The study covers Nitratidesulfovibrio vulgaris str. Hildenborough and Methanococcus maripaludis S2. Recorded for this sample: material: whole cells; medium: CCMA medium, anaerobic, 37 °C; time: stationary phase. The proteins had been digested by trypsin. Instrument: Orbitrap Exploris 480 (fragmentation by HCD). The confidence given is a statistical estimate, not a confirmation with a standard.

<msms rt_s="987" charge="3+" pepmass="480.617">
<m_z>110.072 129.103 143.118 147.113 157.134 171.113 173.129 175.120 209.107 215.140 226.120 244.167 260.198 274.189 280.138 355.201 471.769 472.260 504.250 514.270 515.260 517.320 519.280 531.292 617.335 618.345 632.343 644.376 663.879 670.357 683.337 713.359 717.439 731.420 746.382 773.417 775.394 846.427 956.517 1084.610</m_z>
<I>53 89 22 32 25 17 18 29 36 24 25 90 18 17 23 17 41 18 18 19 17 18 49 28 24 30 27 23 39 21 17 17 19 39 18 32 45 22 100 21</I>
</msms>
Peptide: INKKPLELMEPK
Confidence: near certain
Other contenders: none in contention
PTMs: none; Formula: C65H114N16O18S; Theoretical neutral mass: 1438.8218 Da; Intensity explained: 38%; Bond coverage: 8 of 11; Taxon: Methanococcus maripaludis; Measured neutral mass: 1438.829 Da
Peaks accounted for: 147.113 y1; 244.167 y2; 504.250 y4; 617.335 y5; 746.382 y6; 956.517 y8; 1084.610 y9; 663.879 y11++; 129.103 y1-H2O; 355.201 y3-H2O; 713.359 internal PLELME